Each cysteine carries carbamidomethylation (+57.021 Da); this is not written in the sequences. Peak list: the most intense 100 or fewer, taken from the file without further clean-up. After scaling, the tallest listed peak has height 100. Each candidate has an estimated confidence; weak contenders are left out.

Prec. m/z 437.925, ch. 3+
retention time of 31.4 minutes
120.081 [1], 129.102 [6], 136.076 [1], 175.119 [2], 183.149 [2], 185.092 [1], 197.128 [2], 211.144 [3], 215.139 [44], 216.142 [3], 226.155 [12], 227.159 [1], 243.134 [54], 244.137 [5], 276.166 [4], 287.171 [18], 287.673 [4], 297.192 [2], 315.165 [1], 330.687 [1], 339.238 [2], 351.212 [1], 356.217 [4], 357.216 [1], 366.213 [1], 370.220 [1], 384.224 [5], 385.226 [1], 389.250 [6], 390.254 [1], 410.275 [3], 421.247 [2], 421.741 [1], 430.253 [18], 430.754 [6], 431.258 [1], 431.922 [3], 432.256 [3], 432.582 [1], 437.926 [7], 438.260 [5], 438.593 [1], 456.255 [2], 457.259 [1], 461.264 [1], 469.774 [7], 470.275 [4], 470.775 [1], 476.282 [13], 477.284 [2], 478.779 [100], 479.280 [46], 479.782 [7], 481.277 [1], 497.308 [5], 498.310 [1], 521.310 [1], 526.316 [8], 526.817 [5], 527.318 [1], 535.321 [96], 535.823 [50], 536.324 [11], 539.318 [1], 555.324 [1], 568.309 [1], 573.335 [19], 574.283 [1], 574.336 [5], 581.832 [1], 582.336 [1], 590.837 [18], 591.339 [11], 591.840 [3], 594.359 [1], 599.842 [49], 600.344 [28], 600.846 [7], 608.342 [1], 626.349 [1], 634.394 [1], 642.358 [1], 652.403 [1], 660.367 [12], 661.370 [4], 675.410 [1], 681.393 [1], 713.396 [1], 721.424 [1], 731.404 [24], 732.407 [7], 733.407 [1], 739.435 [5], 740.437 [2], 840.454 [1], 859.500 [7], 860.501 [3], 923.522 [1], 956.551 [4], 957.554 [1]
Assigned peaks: 175.119 -> y_1 +R, 276.166 -> y_2 +T, 389.250 -> y_3 +L, 476.282 -> y_4 +S, 573.335 -> y_5 +P, 287.171 -> y_5++, 660.367 -> y_6 +S, 330.687 -> y_6++, 731.404 -> y_7 +A, 859.500 -> y_8 +K, 430.253 -> y_8++, 956.551 -> y_9 +P, 478.779 -> y_9++, 535.321 -> y_10++ +L, 357.216 -> y_10+++, 599.842 -> y_11++ +E, 243.134 -> b_2 +LE, 356.217 -> b_3 +L, 652.403 -> b_6 +PKA, 739.435 -> b_7 +S, 370.220 -> b_7++, 923.522 -> b_9 +PS, 555.324 -> y_5-H2O, 642.358 -> y_6-H2O, 713.396 -> y_7-H2O, 421.247 -> y_8-H2O++, 421.741 -> y_8-NH3++, 469.774 -> y_9-H2O++, 526.316 -> y_10-H2O++, 590.837 -> y_11-H2O++, 634.394 -> b_6-H2O, 721.424 -> b_7-H2O, 215.139 -> a_2, 431.922 -> parent-H2O+++, 437.926 -> parent+++, 183.149 -> int LP-CO, 185.092 -> int SP, 211.144 -> int LP, 226.155 -> int PK, 297.192 -> int PKA, 339.238 -> int LPK, 384.224 -> int PKAS, 410.275 -> int LPKA, 481.277 -> int PKASP, 568.309 -> int PKASPS, 216.142 -> a_2 isotope, 227.159 -> int PK isotope, 244.137 -> b_2 isotope, 287.673 -> y_5++ isotope, 385.226 -> int PKAS isotope, 390.254 -> y_3 isotope, 430.754 -> y_8++ isotope, 431.258 -> y_8++ 2nd isotope, 432.256 -> parent-H2O+++ isotope, 438.260 -> parent+++ isotope, 438.593 -> parent+++ 2nd isotope, 470.275 -> y_9-H2O++ isotope, 470.775 -> y_9-H2O++ 2nd isotope, 477.284 -> y_4 isotope, 479.280 -> y_9++ isotope, 479.782 -> y_9++ 2nd isotope, 526.817 -> y_10-H2O++ isotope, 527.318 -> y_10-H2O++ 2nd isotope, 535.823 -> y_10++ isotope, 536.324 -> y_10++ 2nd isotope, 574.336 -> y_5 isotope, 591.339 -> y_11-H2O++ isotope, 591.840 -> y_11-H2O++ 2nd isotope, 600.344 -> y_11++ isotope, 600.846 -> y_11++ 2nd isotope, 661.370 -> y_6 isotope, 732.407 -> y_7 isotope, 733.407 -> y_7 2nd isotope, 740.437 -> b_7 isotope, 860.501 -> y_8 isotope, 957.554 -> y_9 isotope
Possible identities:
- LELPKASPSLTR: secure, 99%
PTMs: none
Neutral mass: 1310.753 Da
Order not fixed by the main ion series: none

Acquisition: Experimental condition: run type: standard. Ions fragmented via HCD. Origin: chemical peptide synthesis.